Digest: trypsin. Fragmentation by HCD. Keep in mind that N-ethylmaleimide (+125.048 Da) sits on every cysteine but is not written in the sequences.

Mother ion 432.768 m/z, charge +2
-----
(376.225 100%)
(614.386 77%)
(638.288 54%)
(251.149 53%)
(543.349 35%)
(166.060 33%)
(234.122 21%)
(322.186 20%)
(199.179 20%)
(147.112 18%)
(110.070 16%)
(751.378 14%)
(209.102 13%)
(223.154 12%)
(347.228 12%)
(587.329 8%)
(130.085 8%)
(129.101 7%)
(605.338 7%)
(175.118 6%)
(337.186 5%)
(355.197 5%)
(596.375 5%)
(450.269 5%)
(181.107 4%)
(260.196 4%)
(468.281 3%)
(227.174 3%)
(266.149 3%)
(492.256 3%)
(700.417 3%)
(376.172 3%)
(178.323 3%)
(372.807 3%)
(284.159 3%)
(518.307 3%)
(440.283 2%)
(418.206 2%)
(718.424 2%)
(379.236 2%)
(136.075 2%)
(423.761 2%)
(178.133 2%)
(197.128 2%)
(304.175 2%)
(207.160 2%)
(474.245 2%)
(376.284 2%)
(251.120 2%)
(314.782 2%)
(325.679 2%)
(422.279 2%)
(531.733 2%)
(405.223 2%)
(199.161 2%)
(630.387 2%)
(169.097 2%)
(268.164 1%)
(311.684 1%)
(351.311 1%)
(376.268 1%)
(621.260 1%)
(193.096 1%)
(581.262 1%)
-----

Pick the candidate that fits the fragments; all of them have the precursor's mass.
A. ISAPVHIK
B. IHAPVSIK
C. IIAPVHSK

The answer is B, IHAPVSIK.

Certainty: very strong
Peaks accounted for:
Imm-H 110.070
y1-H2O 129.101
y1-NH3 130.085
y1 147.112
int(AP) 169.097
int(HA-CO) 181.107
int(PV) 197.128
int(HA) 209.102
a2 223.154
b2 251.149
y2 260.196
int(PVS-H2O) 266.149
int(APV) 268.164
int(PVS) 284.159
b3-H2O 304.175
b3 322.186
y3 347.228
int(APVS) 355.197
y7++ 376.225
int(HAPV) 405.223
precursor-H2O++ 423.761
b5 518.307
y5 543.349
b6-H2O 587.329
y6-H2O 596.375
b6 605.338
y6 614.386
b7-H2O 700.417
b7 718.424